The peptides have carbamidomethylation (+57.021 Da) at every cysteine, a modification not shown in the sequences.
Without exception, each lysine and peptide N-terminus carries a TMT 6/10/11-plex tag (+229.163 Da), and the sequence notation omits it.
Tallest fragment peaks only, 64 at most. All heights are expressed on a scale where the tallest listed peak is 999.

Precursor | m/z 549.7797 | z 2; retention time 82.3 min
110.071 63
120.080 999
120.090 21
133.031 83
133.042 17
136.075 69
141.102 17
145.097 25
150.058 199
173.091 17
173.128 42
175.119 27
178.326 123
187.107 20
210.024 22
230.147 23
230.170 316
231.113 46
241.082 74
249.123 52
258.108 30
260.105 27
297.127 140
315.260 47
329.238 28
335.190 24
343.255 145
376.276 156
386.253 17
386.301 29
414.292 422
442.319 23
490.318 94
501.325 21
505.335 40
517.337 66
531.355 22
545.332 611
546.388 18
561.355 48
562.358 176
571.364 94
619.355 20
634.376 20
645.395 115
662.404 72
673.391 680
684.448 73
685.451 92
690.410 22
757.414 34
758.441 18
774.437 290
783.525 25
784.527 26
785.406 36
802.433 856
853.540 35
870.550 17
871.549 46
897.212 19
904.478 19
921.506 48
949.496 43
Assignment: LAMQEFM
Conf.: firm
Close rivals: n/a
Modifications: only the fixed ones; Molecular formula: C46[13C]4H80N9[15N]O13S2; Error: -0.3 ppm; Cleavages seen: 6 of 6; Specificity: one end was not made by the enzyme
Explained peaks:
110.071 63 = unassigned
120.080 999 = Imm-F
120.090 21 = unassigned
133.031 83 = unassigned
133.042 17 = unassigned
136.075 69 = unassigned
141.102 17 = unassigned
145.097 25 = unassigned
150.058 199 = y1
173.091 17 = unassigned
173.128 42 = unassigned
175.119 27 = unassigned
178.326 123 = unassigned
187.107 20 = unassigned
210.024 22 = unassigned
230.147 23 = unassigned
230.170 316 = cleaved tag
231.113 46 = unassigned
241.082 74 = unassigned
249.123 52 = unassigned
258.108 30 = int. QE
260.105 27 = int. MQ
297.127 140 = y2
315.260 47 = a1
329.238 28 = unassigned
335.190 24 = unassigned
343.255 145 = b1
376.276 156 = unassigned
386.253 17 = unassigned
386.301 29 = a2
414.292 422 = b2
442.319 23 = unassigned
490.318 94 = unassigned
501.325 21 = unassigned
505.335 40 = unassigned
517.337 66 = a3
531.355 22 = unassigned
545.332 611 = b3
546.388 18 = unassigned
561.355 48 = unassigned
562.358 176 = unassigned
571.364 94 = unassigned
619.355 20 = unassigned
634.376 20 = unassigned
645.395 115 = a4
662.404 72 = unassigned
673.391 680 = b4
684.448 73 = unassigned
685.451 92 = unassigned
690.410 22 = unassigned
757.414 34 = unassigned
758.441 18 = unassigned
774.437 290 = a5
783.525 25 = unassigned
784.527 26 = unassigned
785.406 36 = b5-NH3
802.433 856 = b5
853.540 35 = unassigned
870.550 17 = unassigned
871.549 46 = unassigned
897.212 19 = unassigned
904.478 19 = unassigned
921.506 48 = a6
949.496 43 = b6

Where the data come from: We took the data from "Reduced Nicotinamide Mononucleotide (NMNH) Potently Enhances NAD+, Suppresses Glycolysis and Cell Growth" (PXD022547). The sample material stems from Homo sapiens. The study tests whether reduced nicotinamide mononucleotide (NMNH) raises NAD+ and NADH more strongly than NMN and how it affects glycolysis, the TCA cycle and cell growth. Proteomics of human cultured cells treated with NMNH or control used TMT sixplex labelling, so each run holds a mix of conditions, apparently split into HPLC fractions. Conditions of this sample: material: cultured cells. The peptides result from digestion with trypsin. Tandem mass spectra were obtained on Orbitrap Fusion Lumos by means of HCD fragmentation.